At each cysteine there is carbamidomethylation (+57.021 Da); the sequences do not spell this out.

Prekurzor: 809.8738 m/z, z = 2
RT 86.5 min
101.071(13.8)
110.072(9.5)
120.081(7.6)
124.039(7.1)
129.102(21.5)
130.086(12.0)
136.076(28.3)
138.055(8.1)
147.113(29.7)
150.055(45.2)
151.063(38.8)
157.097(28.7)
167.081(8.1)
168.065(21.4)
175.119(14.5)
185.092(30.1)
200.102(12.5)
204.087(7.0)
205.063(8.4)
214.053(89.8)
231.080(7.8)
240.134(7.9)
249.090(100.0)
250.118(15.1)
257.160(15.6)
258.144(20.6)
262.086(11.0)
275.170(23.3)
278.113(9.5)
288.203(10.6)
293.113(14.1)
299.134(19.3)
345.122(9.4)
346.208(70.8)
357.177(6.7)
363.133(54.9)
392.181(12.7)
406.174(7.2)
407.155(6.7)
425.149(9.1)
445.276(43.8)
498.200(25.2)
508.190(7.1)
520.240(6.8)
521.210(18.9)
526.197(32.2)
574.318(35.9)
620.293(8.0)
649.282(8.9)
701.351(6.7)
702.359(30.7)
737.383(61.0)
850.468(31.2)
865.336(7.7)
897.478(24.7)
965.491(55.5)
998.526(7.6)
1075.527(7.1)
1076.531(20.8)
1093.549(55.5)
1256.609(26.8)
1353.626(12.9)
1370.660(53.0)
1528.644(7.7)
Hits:
* TM[Oxidation]NYQDIYEVAQK | 99%
Elemental formula: C70H107N17O25S
Error: -0.9 ppm
Intensity explained: 71%
Cleavages seen: 11 of 12
Observed mass: 1617.733 Da
Order taken from the database: T1-M2
Peak annotations:
101.071,immonium Q
129.102,y_1-H2O
130.086,y_1-NH3
136.076,immonium Y
147.113,y_1
185.092,b_2-CH4SO
200.102,internal AQ
231.080,b_2-H2O
249.090,b_2
250.118,internal NY-CO
257.160,y_2-H2O
258.144,y_2-NH3
262.086,internal M[Oxidation]N
275.170,y_2
278.113,internal NY
293.113,internal YE
299.134,b_3-CH4SO
345.122,b_3-H2O
346.208,y_3
357.177,internal QDI
363.133,b_3
392.181,internal DIY
406.174,internal NYQ
407.155,internal YQD
425.149,internal M[Oxidation]NY
445.276,y_4
498.200,a_4
508.190,b_4-H2O
520.240,internal YQDI
526.197,b_4
574.318,y_5
620.293,y_10-NH3^2
737.383,y_6
850.468,y_7
865.336,b_7-NH3
965.491,y_8
1076.531,y_9-NH3
1093.549,y_9
1256.609,y_10
1353.626,y_11-NH3
1370.660,y_11

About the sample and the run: Species of origin: Aedes aegypti aegypti. Aedes aegypti females were injected with dsRNA against eggshell organizing factor 1 (EOF1) or a firefly luciferase control, then blood fed. Eggshells from mature follicles were isolated and their proteins compared by proteomics to find proteins changed by EOF1 knockdown. Digested with trypsin. The spectra were recorded on Q Exactive Plus.